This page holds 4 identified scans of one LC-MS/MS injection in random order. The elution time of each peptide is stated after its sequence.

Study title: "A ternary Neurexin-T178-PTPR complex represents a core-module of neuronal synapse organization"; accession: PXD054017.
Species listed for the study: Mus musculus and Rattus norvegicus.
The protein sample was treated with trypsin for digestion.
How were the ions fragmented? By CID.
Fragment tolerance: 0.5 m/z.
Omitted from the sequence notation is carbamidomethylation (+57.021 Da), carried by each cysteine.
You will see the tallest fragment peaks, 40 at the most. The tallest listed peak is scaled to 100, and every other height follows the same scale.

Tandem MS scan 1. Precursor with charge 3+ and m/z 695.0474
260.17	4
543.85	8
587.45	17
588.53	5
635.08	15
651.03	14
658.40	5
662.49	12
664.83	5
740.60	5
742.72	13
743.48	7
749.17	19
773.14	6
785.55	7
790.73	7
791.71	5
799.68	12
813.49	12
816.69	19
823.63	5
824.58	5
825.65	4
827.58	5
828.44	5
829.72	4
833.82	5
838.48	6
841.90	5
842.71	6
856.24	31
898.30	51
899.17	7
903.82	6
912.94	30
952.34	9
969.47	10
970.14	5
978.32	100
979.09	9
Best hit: KCYFLGIDRDIDTLILK (99%)
Annotation:
260.17	4	y2+
543.85	8	y9++
587.45	17	y5+
588.53	5	y5+ M+1
635.08	15	b10++
651.03	14	none
658.40	5	none
662.49	12	none
664.83	5	none
740.60	5	none
742.72	13	y13++
743.48	7	none
749.17	19	b12++
773.14	6	none
785.55	7	none
790.73	7	none
791.71	5	none
799.68	12	b13++
813.49	12	none
816.69	19	y14++
823.63	5	none
824.58	5	none
825.65	4	none
827.58	5	none
828.44	5	none
829.72	4	none
833.82	5	none
838.48	6	none
841.90	5	none
842.71	6	none
856.24	31	b14++
898.30	51	y15++
899.17	7	none
903.82	6	none
912.94	30	b15++
952.34	9	none
969.47	10	none
970.14	5	none
978.32	100	y16++
979.09	9	none
Recorded at 72.1 min

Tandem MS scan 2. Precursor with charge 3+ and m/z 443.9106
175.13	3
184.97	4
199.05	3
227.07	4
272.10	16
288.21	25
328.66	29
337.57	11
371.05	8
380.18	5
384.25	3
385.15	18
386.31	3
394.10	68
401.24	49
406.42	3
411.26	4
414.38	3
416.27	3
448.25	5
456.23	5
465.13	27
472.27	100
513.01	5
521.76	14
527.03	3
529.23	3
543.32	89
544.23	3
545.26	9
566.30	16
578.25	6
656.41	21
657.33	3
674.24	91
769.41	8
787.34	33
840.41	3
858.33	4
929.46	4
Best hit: QGFDPEIAALIR (99%)
Annotation:
175.13	3	y1+
184.97	4	none
199.05	3	none
227.07	4	none
272.10	16	y5++
288.21	25	y2+
328.66	29	y6++ or b6-H2O++
337.57	11	b6++
371.05	8	none
380.18	5	none
384.25	3	none
385.15	18	b7-H2O++
386.31	3	none
394.10	68	b7++
401.24	49	y3+
406.42	3	none
411.26	4	none
414.38	3	none
416.27	3	none
448.25	5	b4+
456.23	5	b9-H2O++
465.13	27	b9++
472.27	100	y4+
513.01	5	none
521.76	14	b10++
527.03	3	none
529.23	3	none
543.32	89	y5+
544.23	3	y5+ M+1
545.26	9	b5+
566.30	16	none
578.25	6	b11++
656.41	21	y6+
657.33	3	y6+ M+1
674.24	91	b6+
769.41	8	b7-H2O+
787.34	33	b7+
840.41	3	b8-H2O+
858.33	4	b8+
929.46	4	b9+
Recorded at 68.2 min

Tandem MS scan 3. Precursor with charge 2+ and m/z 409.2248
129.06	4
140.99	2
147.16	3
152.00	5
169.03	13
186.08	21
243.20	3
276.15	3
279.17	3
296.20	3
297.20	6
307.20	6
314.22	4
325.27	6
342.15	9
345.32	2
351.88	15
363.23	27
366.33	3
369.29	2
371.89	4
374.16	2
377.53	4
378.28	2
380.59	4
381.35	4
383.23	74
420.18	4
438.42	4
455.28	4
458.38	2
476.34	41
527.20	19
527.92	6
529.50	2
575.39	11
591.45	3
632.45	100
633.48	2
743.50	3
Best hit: GQGVLSEK (99%)
Annotation:
129.06	4	y1-H2O+
140.99	2	none
147.16	3	y1+
152.00	5	none
169.03	13	b2-NH3+
186.08	21	b2+
243.20	3	b3+
276.15	3	y2+
279.17	3	none
296.20	3	none
297.20	6	none
307.20	6	none
314.22	4	a4+
325.27	6	b4-NH3+
342.15	9	b4+
345.32	2	none
351.88	15	none
363.23	27	y3+
366.33	3	none
369.29	2	none
371.89	4	none
374.16	2	none
377.53	4	none
378.28	2	none
380.59	4	none
381.35	4	none
383.23	74	none
420.18	4	none
438.42	4	none
455.28	4	b5+
458.38	2	y4-H2O+
476.34	41	y4+
527.20	19	none
527.92	6	none
529.50	2	none
575.39	11	y5+
591.45	3	none
632.45	100	y6+
633.48	2	y6+ M+1
743.50	3	y7-NH3+
Recorded at 17.2 min

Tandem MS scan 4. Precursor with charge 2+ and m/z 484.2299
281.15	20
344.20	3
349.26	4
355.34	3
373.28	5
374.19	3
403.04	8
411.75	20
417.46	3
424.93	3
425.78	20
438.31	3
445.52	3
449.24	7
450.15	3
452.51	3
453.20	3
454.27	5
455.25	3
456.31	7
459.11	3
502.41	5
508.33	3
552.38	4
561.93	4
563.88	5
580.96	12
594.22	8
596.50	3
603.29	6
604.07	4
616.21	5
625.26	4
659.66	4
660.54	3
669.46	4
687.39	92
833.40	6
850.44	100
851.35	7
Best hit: [-17.0265]-QFDKNAYV (99%)
Annotation:
281.15	20	y2+
344.20	3	none
349.26	4	none
355.34	3	none
373.28	5	none
374.19	3	none
403.04	8	none
411.75	20	none
417.46	3	none
424.93	3	none
425.78	20	b7++
438.31	3	none
445.52	3	none
449.24	7	y4-NH3+
450.15	3	none
452.51	3	none
453.20	3	none
454.27	5	none
455.25	3	none
456.31	7	none
459.11	3	none
502.41	5	b4+
508.33	3	none
552.38	4	none
561.93	4	none
563.88	5	none
580.96	12	none
594.22	8	y5+
596.50	3	none
603.29	6	none
604.07	4	none
616.21	5	b5+
625.26	4	none
659.66	4	none
660.54	3	none
669.46	4	b6-H2O+
687.39	92	b6+
833.40	6	b7-NH3+
850.44	100	b7+
851.35	7	b7+ M+1
Recorded at 47.5 min